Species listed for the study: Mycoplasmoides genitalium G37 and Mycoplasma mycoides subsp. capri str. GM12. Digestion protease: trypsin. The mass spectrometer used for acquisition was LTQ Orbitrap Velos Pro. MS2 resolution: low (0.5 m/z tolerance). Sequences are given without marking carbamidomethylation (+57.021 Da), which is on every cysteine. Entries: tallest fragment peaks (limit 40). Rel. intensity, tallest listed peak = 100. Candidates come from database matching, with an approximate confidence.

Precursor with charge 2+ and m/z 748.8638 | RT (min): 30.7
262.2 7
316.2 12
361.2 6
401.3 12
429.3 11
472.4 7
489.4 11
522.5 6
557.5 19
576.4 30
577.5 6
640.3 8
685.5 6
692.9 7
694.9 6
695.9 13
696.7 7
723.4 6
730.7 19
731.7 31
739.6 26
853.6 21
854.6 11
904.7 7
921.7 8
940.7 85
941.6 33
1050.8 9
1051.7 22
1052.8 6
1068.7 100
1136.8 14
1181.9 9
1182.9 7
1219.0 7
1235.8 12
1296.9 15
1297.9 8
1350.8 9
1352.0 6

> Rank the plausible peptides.
ISDIQSNYSQVDK - near certain

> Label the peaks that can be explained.
ion	m/z
y9	1068.7
y8	940.7
y8 13C	941.6
y5	576.4
y6	739.6
y9-NH3	1051.7
y7	853.6
b5	557.5
y11	1296.9
b10	1136.8
b11	1235.8
b3	316.2
a4	401.3
y4	489.4
y7 13C	854.6
b4	429.3
y9-H2O	1050.8
y10	1181.9
b12	1350.8
y11 13C	1297.9
b8	921.7
y10 13C	1182.9
b8-NH3	904.7
y2	262.2
y4-NH3	472.4
y5 13C	577.5
b12 13C	1352.0
y9-NH3 13C	1052.8

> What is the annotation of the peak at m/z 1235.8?
What appears at m/z 1235.8 is b11, namely the first 11 residues (ISDIQSNYSQV), charge 1+.

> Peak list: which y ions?
y2, y4, y5, y6, y7, y8, y9, y10 and y11.